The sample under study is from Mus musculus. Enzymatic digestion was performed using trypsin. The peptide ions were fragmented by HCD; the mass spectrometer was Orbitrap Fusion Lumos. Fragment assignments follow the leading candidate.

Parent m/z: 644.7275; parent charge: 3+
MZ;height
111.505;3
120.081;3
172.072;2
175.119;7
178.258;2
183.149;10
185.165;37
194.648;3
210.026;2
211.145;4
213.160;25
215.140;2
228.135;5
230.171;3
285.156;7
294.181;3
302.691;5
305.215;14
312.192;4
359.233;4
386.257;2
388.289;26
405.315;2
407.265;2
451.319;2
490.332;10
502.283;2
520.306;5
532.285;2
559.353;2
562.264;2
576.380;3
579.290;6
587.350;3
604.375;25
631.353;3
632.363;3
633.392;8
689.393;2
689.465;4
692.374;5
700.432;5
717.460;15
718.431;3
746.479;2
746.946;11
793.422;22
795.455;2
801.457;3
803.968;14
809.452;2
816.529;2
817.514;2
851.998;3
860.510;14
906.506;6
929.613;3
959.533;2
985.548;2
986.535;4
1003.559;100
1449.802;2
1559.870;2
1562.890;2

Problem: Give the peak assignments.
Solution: Imm-F at 120.081; int NG at 172.072; y1 at 175.119; int PI-CO at 183.149; a2 at 185.165; int PI at 211.145; b2 at 213.160; int IT at 215.140; int IN at 228.135; int ING at 285.156; int PIT-H2O at 294.181; tag ion at 305.215; int PIT at 312.192; int GK(tmtpro) at 490.332; y8^2 at 502.283; y4-NH3 at 562.264; y4 at 579.290; int NGK(tmtpro) at 604.375; y5 at 692.374; int INGK(tmtpro) at 717.460; y9^2 at 718.431; y10^2 at 746.946; y6 at 793.422; y11-NH3^2 at 795.455; y11^2 at 803.968; y12-NH3^2 at 851.998; y12^2 at 860.510; y7 at 906.506; b6 at 929.613; y8-H2O at 985.548; y8-NH3 at 986.535; y8 at 1003.559

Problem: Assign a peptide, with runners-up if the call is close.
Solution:
#1 LVINGK(tmtpro)PITIFQER (99%)

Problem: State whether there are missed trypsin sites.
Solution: No missed cleavages.